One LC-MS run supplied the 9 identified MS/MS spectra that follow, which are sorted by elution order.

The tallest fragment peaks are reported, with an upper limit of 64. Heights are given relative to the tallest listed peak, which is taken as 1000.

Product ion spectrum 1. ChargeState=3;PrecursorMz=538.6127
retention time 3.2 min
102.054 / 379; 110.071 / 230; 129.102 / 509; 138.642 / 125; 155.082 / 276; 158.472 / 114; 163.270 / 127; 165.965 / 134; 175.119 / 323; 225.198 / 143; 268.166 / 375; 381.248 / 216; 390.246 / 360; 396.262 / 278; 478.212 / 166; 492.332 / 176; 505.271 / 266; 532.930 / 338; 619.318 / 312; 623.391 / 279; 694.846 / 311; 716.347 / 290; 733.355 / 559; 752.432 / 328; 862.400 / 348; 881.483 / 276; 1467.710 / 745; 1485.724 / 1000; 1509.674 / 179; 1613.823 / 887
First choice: KPGIINEENNDSKR (confident, 99%)
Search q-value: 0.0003
Ions assigned: y1 (175.119); y3 (390.246); y4 (505.271); y5 (619.318); y6 (733.355); y7 (862.400); y12^2 (694.846); y13 (1485.724); b4 (396.262); b6 (623.391); b7 (752.432); b8 (881.483); y13-H2O (1467.710); p-NH3^3 (532.930); p (1613.823); PG internal (155.082); PGI internal (268.166); PGII internal (381.248); imm(E) (102.054)

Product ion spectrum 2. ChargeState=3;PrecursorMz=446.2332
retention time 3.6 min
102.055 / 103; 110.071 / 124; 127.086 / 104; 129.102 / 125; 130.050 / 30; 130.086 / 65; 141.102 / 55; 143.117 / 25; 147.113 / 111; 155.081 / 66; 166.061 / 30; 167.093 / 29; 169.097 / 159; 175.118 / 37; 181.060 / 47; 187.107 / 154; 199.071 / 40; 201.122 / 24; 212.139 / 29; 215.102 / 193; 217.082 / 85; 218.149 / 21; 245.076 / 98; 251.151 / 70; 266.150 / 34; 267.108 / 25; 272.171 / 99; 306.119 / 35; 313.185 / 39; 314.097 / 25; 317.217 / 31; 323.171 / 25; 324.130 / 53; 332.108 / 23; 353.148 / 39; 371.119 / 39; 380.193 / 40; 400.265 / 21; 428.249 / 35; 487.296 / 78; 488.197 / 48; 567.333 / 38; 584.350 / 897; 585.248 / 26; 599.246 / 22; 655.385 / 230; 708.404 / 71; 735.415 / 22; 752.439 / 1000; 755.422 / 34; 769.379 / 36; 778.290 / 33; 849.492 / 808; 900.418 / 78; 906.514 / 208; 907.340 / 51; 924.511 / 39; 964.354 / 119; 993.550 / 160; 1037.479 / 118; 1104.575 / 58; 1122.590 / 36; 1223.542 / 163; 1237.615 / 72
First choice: VDESGPPAPSKPR (confident, 99%)
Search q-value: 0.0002
Ions assigned: y1 (175.118); y2 (272.171); y3 (400.265); y4 (487.296); y5 (584.350); y6 (655.385); y7 (752.439); y8 (849.492); y9 (906.514); y10 (993.550); y11 (1122.590); y12 (1237.615); b2 (215.102); b5 (488.197); b6 (585.248); y7-NH3 (735.415); y11-H2O (1104.575); a2 (187.107); GP-CO internal (127.086); PA-CO internal (141.102); GP internal (155.081); PA internal (169.097); ES-H2O internal (199.071); ES internal (217.082); DE internal (245.076); PPA internal (266.150); PSK internal (313.185); DES-H2O internal (314.097); GPPA internal (323.171); DES internal (332.108); imm(E) (102.055)

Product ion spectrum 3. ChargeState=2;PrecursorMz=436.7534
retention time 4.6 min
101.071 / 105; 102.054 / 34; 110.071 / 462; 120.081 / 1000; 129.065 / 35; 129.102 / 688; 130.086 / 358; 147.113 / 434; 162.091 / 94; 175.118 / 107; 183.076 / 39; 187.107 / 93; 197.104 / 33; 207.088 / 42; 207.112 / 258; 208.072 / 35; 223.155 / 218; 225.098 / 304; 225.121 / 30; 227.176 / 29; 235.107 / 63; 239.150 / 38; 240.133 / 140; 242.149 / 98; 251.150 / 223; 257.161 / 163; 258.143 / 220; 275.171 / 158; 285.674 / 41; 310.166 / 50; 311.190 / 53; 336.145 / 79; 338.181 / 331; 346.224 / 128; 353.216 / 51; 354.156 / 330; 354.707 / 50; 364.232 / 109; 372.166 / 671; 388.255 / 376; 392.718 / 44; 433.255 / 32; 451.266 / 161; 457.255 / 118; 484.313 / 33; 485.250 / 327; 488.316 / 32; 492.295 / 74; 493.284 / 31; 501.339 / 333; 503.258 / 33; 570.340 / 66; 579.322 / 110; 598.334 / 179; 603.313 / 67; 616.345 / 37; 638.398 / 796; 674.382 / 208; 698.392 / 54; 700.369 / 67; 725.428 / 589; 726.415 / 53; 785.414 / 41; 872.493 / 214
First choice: FSHILQK (confident, 99%)
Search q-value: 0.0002
Ions assigned: y1 (147.113); y2 (275.171); y3 (388.255); y4 (501.339); y5 (638.398); y6 (725.428); b2 (235.107); b3 (372.166); b4 (485.250); b5 (598.334); y1-H2O (129.102); y1-NH3 (130.086); y2-H2O (257.161); y2-NH3 (258.143); y4-NH3 (484.313); y5-NH3^2 (311.190); y6-NH3^2 (354.707); b3-H2O (354.156); a2 (207.112); a4 (457.255); a5 (570.340); p (872.493); SH-CO internal (197.104); SH-H2O internal (207.088); HI-CO internal (223.155); SH internal (225.098); IL internal (227.176); LQ internal (242.149); HI internal (251.150); SHI internal (338.181); HIL internal (364.232); SHIL internal (451.266); HILQ internal (492.295); imm(Q) (101.071); imm(H) (110.071); imm(F) (120.081)

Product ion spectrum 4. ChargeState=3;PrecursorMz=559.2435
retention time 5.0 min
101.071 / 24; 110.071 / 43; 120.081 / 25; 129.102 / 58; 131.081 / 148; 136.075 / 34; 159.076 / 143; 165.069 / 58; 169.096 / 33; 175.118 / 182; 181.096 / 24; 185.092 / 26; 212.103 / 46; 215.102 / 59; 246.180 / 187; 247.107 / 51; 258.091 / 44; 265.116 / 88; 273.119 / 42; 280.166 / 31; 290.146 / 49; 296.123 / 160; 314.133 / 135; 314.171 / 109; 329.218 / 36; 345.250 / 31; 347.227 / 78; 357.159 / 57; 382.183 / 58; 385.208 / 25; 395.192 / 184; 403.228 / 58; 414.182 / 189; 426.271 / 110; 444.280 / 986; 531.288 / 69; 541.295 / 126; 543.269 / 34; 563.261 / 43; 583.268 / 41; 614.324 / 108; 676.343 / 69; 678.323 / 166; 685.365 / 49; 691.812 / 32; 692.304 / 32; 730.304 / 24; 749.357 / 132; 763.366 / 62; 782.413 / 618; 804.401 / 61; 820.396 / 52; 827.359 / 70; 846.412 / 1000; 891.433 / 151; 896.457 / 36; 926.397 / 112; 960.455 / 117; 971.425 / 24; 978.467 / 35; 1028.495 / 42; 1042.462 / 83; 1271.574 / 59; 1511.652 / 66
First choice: M(ox)QEGEGHSQLC(cam)LDR (probable, 90%)
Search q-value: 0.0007
Ions assigned: y1 (175.118); y2 (290.146); y3 (403.228); y4 (563.261); y5 (676.343); y6 (804.401); y7 (891.433); y8 (1028.495); y11 (1271.574); y2-NH3 (273.119); y12-H2O^2 (691.812); y12-NH3^2 (692.304); y13-NH3 (1511.652); b2-CH4SO (212.103); b2-H2O (258.091); imm(Q) (101.071); imm(H) (110.071)
Probably mixed in: SANPAM(ox)QLDR (2+), giving b2 (159.076); y4 (531.288); y5 (678.323); y6 (749.357); y7 (846.412); y8 (960.455)

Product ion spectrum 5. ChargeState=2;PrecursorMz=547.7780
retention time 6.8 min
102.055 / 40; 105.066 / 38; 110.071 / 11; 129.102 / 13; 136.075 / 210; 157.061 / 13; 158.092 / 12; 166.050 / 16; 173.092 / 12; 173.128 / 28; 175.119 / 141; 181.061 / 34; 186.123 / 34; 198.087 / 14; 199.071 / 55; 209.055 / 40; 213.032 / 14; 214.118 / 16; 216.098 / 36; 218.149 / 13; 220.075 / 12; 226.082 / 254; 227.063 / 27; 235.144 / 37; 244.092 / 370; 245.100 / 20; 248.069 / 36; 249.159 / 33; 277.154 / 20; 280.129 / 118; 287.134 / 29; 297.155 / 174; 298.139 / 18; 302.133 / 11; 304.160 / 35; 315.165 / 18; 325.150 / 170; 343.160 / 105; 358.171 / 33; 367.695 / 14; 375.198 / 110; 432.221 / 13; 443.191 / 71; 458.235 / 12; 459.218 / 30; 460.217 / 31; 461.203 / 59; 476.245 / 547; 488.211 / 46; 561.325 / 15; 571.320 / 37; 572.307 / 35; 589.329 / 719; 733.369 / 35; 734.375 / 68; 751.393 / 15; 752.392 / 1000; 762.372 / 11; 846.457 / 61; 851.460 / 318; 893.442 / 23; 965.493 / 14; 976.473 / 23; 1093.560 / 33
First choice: ENVYLTAER (confident, 99%)
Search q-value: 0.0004
Ions assigned: y1 (175.119); y2 (304.160); y3 (375.198); y4 (476.245); y5 (589.329); y6 (752.392); y7 (851.460); b2 (244.092); b3 (343.160); y1-NH3 (158.092); y2-NH3 (287.134); y3-NH3 (358.171); y4-H2O (458.235); y4-NH3 (459.218); y5-H2O (571.320); y5-NH3 (572.307); y6-H2O (734.375); y6-H2O^2 (367.695); b2-H2O (226.082); b2-NH3 (227.063); b3-H2O (325.150); b4-H2O (488.211); a1 (102.055); a2 (216.098); a3 (315.165); TA internal (173.092); NV-CO internal (186.123); NV internal (214.118); YL-CO internal (249.159); YL internal (277.154); TAE internal (302.133); imm(Y) (136.075)

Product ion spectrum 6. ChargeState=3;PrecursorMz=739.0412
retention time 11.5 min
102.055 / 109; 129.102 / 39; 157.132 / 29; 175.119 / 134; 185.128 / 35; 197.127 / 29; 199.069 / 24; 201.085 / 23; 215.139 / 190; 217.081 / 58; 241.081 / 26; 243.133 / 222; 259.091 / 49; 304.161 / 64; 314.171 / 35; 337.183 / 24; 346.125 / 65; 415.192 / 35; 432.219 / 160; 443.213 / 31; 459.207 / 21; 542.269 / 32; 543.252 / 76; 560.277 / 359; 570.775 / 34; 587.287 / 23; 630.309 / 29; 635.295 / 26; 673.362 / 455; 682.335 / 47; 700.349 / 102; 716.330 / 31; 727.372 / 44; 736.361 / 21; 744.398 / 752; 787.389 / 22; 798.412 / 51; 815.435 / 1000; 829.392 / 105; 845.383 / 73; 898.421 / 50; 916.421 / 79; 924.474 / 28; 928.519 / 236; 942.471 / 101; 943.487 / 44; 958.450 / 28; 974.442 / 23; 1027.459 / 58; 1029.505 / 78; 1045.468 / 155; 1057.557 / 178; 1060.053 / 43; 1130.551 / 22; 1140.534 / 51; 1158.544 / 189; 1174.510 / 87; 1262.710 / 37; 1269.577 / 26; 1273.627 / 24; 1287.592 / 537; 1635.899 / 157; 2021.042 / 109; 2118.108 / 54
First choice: LEAEKEELSEEIAALQQER (confident, 99%)
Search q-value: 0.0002
Ions assigned: y1 (175.119); y2 (304.161); y3 (432.219); y4 (560.277); y5 (673.362); y5^2 (337.183); y6 (744.398); y7 (815.435); y8 (928.519); y9 (1057.557); y11 (1273.627); b2 (243.133); b3 (314.171); b4 (443.213); b6 (700.349); b7 (829.392); b8 (942.471); b9 (1029.505); b10 (1158.544); b11 (1287.592); b13^2 (736.361); y3-NH3 (415.192); y4-H2O (542.269); y4-NH3 (543.252); y6-NH3 (727.372); y7-NH3 (798.412); b6-H2O (682.335); b10-H2O (1140.534); b10-H2O^2 (570.775); b11-H2O (1269.577); b11-H2O^2 (635.295); a2 (215.139); a10 (1130.551); IA-CO internal (157.132); IA internal (185.128); SE-H2O internal (199.069); EA internal (201.085); SE internal (217.081); EE-H2O internal (241.081); EE internal (259.091); SEE internal (346.125); EELS internal (459.207); imm(E) (102.055)

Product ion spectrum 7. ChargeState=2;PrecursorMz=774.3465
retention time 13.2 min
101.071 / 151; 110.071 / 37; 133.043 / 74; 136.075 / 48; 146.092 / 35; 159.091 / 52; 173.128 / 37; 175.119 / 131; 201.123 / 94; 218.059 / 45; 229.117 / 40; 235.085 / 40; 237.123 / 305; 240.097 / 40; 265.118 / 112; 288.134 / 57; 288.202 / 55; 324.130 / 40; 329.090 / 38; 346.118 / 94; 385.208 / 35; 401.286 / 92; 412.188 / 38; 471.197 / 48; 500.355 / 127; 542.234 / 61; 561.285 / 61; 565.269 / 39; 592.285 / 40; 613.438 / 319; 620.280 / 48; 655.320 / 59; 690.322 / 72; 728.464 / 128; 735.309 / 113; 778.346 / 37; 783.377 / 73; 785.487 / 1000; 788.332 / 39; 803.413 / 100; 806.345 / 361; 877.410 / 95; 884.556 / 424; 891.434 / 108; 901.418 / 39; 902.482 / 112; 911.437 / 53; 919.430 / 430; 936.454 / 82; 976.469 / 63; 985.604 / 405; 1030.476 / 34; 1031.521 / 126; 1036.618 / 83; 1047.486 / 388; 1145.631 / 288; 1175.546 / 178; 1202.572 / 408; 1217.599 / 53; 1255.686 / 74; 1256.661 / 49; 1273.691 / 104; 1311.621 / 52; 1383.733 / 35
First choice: C(cam)GQPEVSWWGWR (probable, 90%)
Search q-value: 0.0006
Ions assigned: y1 (175.119); y6 (877.410); y7 (976.469); y9 (1202.572); b2 (218.059); b3 (346.118); b3-NH3 (329.090); a1 (133.043); imm(Q) (101.071); imm(W) (159.091)

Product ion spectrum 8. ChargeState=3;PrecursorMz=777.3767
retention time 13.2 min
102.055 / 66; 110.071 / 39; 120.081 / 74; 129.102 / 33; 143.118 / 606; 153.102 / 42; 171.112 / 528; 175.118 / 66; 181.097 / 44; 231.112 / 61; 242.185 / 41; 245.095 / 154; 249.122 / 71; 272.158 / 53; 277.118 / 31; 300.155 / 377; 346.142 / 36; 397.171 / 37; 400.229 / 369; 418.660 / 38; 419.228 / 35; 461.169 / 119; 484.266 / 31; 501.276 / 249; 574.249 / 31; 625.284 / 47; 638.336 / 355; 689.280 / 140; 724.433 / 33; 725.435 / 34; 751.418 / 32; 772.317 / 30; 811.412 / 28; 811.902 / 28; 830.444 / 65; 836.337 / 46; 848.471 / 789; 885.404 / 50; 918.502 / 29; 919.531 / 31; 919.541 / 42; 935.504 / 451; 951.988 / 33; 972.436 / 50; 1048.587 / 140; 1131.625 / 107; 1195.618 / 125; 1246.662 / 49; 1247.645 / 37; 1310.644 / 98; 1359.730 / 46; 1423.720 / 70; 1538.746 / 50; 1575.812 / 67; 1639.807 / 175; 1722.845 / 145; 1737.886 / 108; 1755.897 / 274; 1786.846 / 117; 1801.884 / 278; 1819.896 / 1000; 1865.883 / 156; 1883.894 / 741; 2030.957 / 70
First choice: GLEFPM(ox)TDLDM(ox)LSPIHTPQR (confident, 99%)
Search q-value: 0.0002
Ions assigned: y1 (175.118); y3 (400.229); y4 (501.276); y5 (638.336); y6 (751.418); y7 (848.471); y8 (935.504); y9 (1048.587); y10 (1195.618); y11 (1310.644); y12 (1423.720); y13 (1538.746); y14 (1639.807); y15 (1786.846); y16 (1883.894); y17 (2030.957); b2 (171.112); b3 (300.155); y10-CH4SO (1131.625); y12-CH4SO (1359.730); y14-CH4SO (1575.812); y15-CH4SO (1722.845); y15-NH3^2 (885.404); y16-CH4SO (1819.896); y16-H2O (1865.883); b2-H2O (153.102); a2 (143.118); a3 (272.158); PM(ox) internal (245.095); EF-CO internal (249.122); EF internal (277.118); PM(ox)T internal (346.142); PM(ox)TD internal (461.169); PM(ox)TDL internal (574.249); PM(ox)TDLD internal (689.280); imm(E) (102.055); imm(H) (110.071); imm(F) (120.081)

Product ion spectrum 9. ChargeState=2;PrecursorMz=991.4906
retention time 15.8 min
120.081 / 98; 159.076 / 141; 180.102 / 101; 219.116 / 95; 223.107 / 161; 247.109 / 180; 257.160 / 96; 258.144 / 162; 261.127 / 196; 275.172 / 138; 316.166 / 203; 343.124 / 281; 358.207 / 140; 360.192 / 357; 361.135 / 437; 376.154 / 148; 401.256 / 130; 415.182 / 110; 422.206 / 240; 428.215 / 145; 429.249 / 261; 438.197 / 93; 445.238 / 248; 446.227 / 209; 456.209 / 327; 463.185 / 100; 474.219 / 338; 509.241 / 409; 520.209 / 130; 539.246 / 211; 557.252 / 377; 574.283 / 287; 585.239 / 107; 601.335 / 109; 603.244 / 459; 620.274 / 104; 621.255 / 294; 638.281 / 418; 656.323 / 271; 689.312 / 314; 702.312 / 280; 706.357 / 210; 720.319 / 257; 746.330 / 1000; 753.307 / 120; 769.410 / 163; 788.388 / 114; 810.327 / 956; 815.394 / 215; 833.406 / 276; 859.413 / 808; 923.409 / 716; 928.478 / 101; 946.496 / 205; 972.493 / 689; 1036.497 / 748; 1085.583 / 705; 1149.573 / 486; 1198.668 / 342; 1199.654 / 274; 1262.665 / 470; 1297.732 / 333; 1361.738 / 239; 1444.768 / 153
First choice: TGSDLM(ox)VLLLLGDESM(ox)QK (confident, 99%)
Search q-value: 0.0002
Ions assigned: y2 (275.172); y3 (422.206); y4 (509.241); y5 (638.281); y6 (753.307); y7 (810.327); y8 (923.409); y9 (1036.497); y10 (1149.573); y11 (1262.665); y12 (1361.738); b2 (159.076); b4 (361.135); b5 (474.219); b6 (621.255); b7 (720.319); b8 (833.406); b9 (946.496); y2-H2O (257.160); y2-NH3 (258.144); y3-CH4SO (358.207); y4-CH4SO (445.238); y5-CH4SO (574.283); y5-H2O (620.274); y6-CH4SO (689.312); y7-CH4SO (746.330); y8-CH4SO (859.413); y9-CH4SO (972.493); y10-CH4SO (1085.583); y11-CH4SO (1198.668); y12-CH4SO (1297.732); y13-CH4SO (1444.768); b4-H2O (343.124); b5-H2O (456.209); b6-CH4SO (557.252); b6-H2O (603.244); b7-CH4SO (656.323); b7-H2O (702.312); b8-CH4SO (769.410); b8-H2O (815.394); b9-H2O (928.478); a5 (446.227); M(ox)V-CO internal (219.116); M(ox)V internal (247.109); LM(ox) internal (261.127); LM(ox)V internal (360.192); DLM(ox) internal (376.154); LGDE internal (415.182); SDLM(ox) internal (463.185)

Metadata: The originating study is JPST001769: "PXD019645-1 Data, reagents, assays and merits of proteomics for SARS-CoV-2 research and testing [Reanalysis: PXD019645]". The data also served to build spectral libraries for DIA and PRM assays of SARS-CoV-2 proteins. The proteins were cleaved with trypsin. The mass spectrometer was Orbitrap Fusion Lumos.